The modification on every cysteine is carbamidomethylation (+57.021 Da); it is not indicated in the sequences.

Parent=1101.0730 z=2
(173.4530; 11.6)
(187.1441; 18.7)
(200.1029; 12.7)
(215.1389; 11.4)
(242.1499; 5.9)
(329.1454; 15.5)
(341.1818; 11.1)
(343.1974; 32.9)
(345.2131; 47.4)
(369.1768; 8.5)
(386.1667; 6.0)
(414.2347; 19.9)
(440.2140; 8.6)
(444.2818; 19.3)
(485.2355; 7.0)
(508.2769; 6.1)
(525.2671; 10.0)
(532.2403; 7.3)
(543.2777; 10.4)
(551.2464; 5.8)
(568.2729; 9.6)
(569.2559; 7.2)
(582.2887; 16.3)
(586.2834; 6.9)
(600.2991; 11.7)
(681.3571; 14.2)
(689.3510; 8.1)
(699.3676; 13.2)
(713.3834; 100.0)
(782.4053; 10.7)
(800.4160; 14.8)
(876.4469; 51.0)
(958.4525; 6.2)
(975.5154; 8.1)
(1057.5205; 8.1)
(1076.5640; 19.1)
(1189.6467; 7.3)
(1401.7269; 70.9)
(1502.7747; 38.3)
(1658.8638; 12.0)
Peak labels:
a2 187.14
internal-QA 200.10
b2 215.14
internal-IQ 242.15
internal-QAE 329.15
b3 343.20
y3 345.21
internal-PGDV 369.18
internal-QAEG 386.17
b4 414.23
y4 444.28
b5-H2O 525.27
b5 543.28
b6-H2O 582.29
b6 600.30
b7-H2O 681.36
internal-PDITVY 689.35
b7 699.37
y7 713.38
b8-H2O 782.41
b8 800.42
y8 876.45
y9 975.52
y10 1076.56
y11 1189.65
y13 1401.73
y14 1502.77
y16 1658.86
Proposed sequence: TIQAEGVTPDITVYPGDVPTK, probability 99%
Calculated mass: 2200.1263 Da
Bond coverage: 14 of 20
Source protein: Carboxy-terminal-processing protease (prc2, A0AA86DYI4)
Protein positions: 349-369
Neutral mass: 2200.131 Da
Order not fixed by the main ion series: T1-I2, P9-D10, P15-D17, P19-K21

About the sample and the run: The study covers Sulfurospirillum multivorans and Sulfurospirillum cavolei NBRC 109482. Experimental condition: material: cells; extract: crude extract, short SDS gel cleanup. Protein cleavage by trypsin. Instrument: Orbitrap Fusion (fragmentation by HCD).